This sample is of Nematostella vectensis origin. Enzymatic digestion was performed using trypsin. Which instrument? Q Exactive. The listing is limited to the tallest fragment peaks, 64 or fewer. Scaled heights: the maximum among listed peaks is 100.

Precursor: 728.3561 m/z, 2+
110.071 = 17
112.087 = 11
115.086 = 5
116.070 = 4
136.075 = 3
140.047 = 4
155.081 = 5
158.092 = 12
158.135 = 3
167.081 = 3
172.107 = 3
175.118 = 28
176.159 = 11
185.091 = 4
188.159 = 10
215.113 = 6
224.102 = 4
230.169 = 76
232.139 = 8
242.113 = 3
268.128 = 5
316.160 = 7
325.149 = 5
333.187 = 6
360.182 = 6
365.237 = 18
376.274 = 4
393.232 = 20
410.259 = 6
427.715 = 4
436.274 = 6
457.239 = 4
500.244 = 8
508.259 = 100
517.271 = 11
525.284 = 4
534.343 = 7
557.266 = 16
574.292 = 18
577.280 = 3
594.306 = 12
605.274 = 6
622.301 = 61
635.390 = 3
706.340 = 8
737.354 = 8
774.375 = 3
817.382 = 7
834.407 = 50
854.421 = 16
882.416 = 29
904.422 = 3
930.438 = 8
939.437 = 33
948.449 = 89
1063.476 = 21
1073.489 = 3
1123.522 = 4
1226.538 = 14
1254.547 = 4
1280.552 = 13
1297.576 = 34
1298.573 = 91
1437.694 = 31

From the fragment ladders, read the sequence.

Precursor m/z = 728.3561, charge = 2+, neutral mass = 1454.698 Da.

The y-ion series, read from the C-terminus, with a start of 19.018 (water plus a proton):
y1 175.118: +156.100 = R
y2 232.139: +57.021 = G
y3 333.187: +101.048 = T
y5 517.271: +184.084 = a gap (could be P + S, in either order)
y6 574.292: +57.021 = G
y7 737.354: +163.062 = Y
y8 834.407: +97.053 = P
y9 948.449: +114.042 = N
y10 1063.476: +115.027 = D
Last y ion to whole peptide (MH+): 392.23 = Y with the terminal +229.16

b-ion series, N-terminus onward, starting at 1.007 (a proton):
b1 393.232: +392.225 = Y with the terminal +229.16
b2 508.259: +115.027 = D
b3 622.301: +114.042 = N
b5 882.416: +260.115 = a gap (could be L/I + M(+15.99), or P + Y, in either order)
b6 939.437: +57.021 = G
b8 1123.522: +184.085 = a gap (could be P + S, in either order)
Mass difference, last b ion to MH+ minus H2O: 314.17 = a gap (residues unknown)

These singly charged ions give only part of the sequence: (+229.16)-YDNPYG[184.085 Da]TGR.

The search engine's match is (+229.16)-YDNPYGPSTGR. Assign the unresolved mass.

Gap 184.085 -> PS (184.085)
Whole peptide: calculated 1454.699 Da, measured 1454.698.

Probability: 99%
Identified fragments:
112.087	immonium R-NH3
136.075	immonium Y
155.081	int GP
158.092	y1-NH3
167.081	int PS-H2O
175.118	y1
185.091	int PS
215.113	y2-NH3
224.102	int GPS-H2O
230.169	cleaved tag
232.139	y2
242.113	int GPS
316.160	y3-NH3
333.187	y3
365.237	a1
393.232	b1
500.244	y5-NH3
508.259	b2
517.271	y5
557.266	y6-NH3
574.292	y6
594.306	a3
605.274	b3-NH3
622.301	b3
737.354	y7
817.382	y8-NH3
834.407	y8
854.421	a5
882.416	b5
930.438	y9-H2O
939.437	b6
948.449	y9
1063.476	y10
1123.522	b8